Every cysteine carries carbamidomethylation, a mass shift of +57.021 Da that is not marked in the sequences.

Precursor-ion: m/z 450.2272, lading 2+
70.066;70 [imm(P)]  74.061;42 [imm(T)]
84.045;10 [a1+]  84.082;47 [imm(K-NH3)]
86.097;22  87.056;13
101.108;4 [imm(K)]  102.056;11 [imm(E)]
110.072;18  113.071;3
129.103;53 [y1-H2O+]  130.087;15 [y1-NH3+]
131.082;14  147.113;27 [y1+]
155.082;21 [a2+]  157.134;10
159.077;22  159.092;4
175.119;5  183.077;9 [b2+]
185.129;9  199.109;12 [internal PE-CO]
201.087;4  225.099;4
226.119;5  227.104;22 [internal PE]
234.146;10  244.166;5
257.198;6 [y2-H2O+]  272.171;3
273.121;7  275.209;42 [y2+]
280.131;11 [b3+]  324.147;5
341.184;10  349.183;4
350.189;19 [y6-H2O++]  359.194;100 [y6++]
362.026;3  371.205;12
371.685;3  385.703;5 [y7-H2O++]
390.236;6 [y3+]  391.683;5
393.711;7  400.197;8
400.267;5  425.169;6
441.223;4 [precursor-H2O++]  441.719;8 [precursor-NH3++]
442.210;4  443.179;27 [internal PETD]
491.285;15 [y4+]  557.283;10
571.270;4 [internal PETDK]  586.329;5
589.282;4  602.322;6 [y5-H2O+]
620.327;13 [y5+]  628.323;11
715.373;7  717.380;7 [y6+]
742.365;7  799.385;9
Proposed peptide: (-17.03)-QAPETDKK
Match confidence: almost certain
PTMs: cyclisation to pyroglutamate on the N-terminus; Formula: C38H62N10O15; Error: +0.3 ppm; Bond coverage: 6 of 7; Taxon: Mus musculus; Order not shown by the fragments: Q1-A2

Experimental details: The sample was taken from Mus musculus. Recorded for this sample: strain: B16F10; material: cells; genotype: stable expression of TurboID-MFN2; extract: streptavidin pull-down of biotinylated proteins. Proteins were cut into peptides with trypsin. Measured on Q Exactive (HCD).